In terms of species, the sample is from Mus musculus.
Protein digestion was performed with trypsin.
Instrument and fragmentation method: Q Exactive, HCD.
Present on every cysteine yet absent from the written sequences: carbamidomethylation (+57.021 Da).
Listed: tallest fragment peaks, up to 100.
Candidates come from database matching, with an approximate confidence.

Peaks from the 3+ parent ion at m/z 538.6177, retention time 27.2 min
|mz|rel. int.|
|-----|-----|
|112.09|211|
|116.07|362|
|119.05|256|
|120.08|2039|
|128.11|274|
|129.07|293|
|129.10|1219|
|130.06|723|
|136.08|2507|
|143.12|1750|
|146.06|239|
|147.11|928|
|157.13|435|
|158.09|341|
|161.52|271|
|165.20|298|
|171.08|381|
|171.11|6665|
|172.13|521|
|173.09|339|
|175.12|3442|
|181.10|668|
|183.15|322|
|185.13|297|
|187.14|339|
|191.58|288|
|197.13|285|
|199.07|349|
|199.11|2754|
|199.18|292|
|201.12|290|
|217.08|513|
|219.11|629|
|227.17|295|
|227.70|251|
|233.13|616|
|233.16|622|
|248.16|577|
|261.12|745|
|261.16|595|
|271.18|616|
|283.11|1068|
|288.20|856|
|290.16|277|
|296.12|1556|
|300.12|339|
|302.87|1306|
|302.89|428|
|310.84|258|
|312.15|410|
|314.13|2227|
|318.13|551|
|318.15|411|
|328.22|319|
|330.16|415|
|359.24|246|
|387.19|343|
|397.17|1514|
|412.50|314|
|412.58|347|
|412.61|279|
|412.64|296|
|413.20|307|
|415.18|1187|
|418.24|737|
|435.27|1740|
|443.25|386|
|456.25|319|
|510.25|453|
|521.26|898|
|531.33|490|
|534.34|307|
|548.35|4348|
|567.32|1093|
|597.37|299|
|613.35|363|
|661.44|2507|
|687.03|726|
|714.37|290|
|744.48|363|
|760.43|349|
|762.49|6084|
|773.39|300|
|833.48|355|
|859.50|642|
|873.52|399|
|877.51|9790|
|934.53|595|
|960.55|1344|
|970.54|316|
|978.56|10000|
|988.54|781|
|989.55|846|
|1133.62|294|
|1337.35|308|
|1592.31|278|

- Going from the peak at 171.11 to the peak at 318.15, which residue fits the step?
  A residue mass of 147.04, that of methionine (M) with oxidation, matches the observed gap of 147.04.

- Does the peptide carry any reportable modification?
  Yes; oxidation on M3.

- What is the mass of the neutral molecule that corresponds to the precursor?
  Computed: 1612.831 Da. Method: (m/z − 1.00728) × 3.

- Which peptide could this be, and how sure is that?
  GLM[Oxidation]YPYIYHVLTK (0.99)

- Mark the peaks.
  - b2, 171.11
- imm(Y), 136.08
- a2, 143.12
- y1-H2O, 129.10
- y9++, 567.32
- y1, 147.11
- y2, 248.16
- b3, 318.15
- y7, 873.52
- y2-NH3++, 116.07
- y6, 760.43
- y5, 597.37
- y9, 1133.62

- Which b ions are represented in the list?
  b2 and b3.